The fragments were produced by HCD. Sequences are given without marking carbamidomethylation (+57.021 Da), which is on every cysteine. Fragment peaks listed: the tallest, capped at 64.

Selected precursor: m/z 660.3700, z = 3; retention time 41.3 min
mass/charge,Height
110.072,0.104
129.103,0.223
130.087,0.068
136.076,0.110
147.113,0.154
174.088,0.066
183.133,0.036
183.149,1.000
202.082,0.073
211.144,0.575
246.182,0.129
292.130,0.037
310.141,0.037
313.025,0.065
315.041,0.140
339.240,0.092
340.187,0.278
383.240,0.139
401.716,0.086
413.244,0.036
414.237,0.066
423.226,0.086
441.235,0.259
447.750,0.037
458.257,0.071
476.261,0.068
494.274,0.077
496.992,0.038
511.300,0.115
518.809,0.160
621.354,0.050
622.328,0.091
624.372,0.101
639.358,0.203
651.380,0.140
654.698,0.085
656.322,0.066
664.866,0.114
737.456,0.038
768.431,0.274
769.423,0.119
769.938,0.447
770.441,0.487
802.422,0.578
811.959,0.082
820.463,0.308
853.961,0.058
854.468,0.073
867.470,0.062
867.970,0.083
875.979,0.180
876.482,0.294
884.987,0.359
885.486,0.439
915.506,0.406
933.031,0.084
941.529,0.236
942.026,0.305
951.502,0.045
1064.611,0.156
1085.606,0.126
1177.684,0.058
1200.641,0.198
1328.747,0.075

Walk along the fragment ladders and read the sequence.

Precursor m/z 660.3700 at 3+ works out to 1978.088 Da neutral mass.

y fragments, read from the C-terminus, starting with one water and one proton (19.018):
y1 147.113: +128.095 = K
y2 246.182: +99.069 = V
y3 383.240: +137.058 = H
y4 511.300: +128.060 = Q
y5 639.358: +128.058 = Q
y6 802.422: +163.064 = Y
y7 915.506: +113.084 = L/I
y9 1085.606: +170.100 = tentatively A + V, or G + L/I, order unknown
y10 1200.641: +115.035 = D
y11 1328.747: +128.106 = K
Delta (MH+ - last y): 650.35 = a gap, left open

b series from the N-terminal end, starting value H+ (1.007):
b2 211.144: +210.137 = tentatively L/I + P, order unknown
b3 340.187: +129.043 = E
b4 441.235: +101.048 = T
b6 651.380: +210.145 = tentatively L/I + P, order unknown
b? 1064.611: +413.231 = a gap, left open
b? 1177.684: +113.073 = L/I

From these steps alone: (210.137 Da)ET(210.145 Da)KD(170.100 Da)LYQQHVK. L stands for leucine or isoleucine, which have the same mass.

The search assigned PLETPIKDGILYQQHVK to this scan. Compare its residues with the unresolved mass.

210.137 Da is PL, whose residues add up to 210.137.
210.145 Da is PI, whose residues add up to 210.137.
170.100 Da is GI, whose residues add up to 170.106.
Peptide mass: 1978.089 Da (calculated).

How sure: 0.99
Marked peaks:
* 110.07 = imm. H
* 129.10 = y1-H2O
* 130.09 = y1-NH3
* 136.08 = imm. Y
* 147.11 = y1
* 183.15 = a2
* 211.14 = b2
* 246.18 = y2
* 292.13 = int. YQ
* 339.24 = int. PIK
* 340.19 = b3
* 383.24 = y3
* 401.72 = y6^2
* 414.24 = int. IKDG
* 423.23 = b4-H2O
* 441.24 = b4
* 447.75 = b8^2
* 458.26 = y7^2
* 476.26 = b9^2
* 494.27 = y4-NH3
* 511.30 = y4
* 622.33 = y5-NH3
* 624.37 = int. PIKDGI
* 639.36 = y5
* 651.38 = b6
* 654.70 = precursor-NH3^3
* 664.87 = y11^2
* 769.94 = y13^2
* 770.44 = y13^2+i
* 802.42 = y6
* 811.96 = y14-NH3^2
* 820.46 = y14^2
* 867.47 = b15^2
* 867.97 = b15^2+i
* 875.98 = y15-H2O^2
* 876.48 = b8-H2O
* 884.99 = y15^2
* 885.49 = y15^2+i
* 915.51 = y7
* 941.53 = y16^2
* 942.03 = y16^2+i
* 1064.61 = b10
* 1085.61 = y9
* 1177.68 = b11
* 1200.64 = y10
* 1328.75 = y11